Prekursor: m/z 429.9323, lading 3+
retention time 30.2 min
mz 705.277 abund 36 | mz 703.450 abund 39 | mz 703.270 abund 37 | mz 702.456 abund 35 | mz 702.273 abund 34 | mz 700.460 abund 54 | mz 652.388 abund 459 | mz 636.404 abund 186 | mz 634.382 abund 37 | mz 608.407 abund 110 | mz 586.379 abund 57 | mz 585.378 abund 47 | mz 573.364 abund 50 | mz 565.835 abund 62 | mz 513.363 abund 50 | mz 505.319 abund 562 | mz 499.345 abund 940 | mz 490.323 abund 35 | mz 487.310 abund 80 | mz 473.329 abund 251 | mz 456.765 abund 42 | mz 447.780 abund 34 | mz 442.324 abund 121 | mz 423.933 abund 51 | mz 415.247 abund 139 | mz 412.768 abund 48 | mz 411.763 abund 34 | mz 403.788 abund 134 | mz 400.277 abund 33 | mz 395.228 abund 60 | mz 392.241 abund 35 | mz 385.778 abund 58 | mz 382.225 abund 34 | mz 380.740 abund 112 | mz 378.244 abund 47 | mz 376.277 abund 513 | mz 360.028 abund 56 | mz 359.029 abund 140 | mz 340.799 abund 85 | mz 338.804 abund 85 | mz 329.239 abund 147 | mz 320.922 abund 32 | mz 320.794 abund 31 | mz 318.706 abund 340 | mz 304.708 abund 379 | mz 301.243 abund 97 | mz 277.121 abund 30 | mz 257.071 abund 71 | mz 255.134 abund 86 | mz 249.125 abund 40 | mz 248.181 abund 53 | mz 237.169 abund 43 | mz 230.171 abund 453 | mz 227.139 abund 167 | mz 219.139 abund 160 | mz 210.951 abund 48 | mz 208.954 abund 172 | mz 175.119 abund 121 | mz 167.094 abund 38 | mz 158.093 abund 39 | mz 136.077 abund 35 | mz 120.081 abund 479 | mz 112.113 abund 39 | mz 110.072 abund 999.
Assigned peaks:
376.277: y1
505.319: y2
652.388: y3
395.228: y4(2+)
329.239: b1
442.324: b2
499.345: b3
636.404: b4
318.706: b4(2+)
392.241: b5(2+)
456.765: b6(2+)
487.310: y2-H2O
634.382: y3-H2O
301.243: a1
608.407: a4
423.933: precursor-H2O(3+)
249.125: int. FE-CO
277.121: int. FE
110.072: immonium H
120.081: immonium F
230.171: cleaved tag
ID: (tmt)-VLGHFEK(tmt)
P(correct): 90%
Competing matches: none
Mods: a TMT 6/10/11-plex tag on the N-terminus and a TMT 6/10/11-plex tag on K7
Elemental formula: C55[13C]8H100N12[15N]2O14
Calculated mass: 1286.7753 Da
Precursor error: -0.1 ppm
Share of listed intensity explained: 63%
Backbone bonds with an ion: 6 of 6
Neutral mass: 1286.775 Da
Residues the ladder does not order: none

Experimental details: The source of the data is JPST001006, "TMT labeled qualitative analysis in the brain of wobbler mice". The specimen is from Mus musculus. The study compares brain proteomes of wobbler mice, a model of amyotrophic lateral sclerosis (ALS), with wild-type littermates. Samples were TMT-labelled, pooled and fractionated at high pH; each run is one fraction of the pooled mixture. Sample conditions: material: brain; tmt mix: wobbler and wild type; fraction: 5. Proteins were digested with trypsin. Tandem mass spectra were obtained on Q Exactive.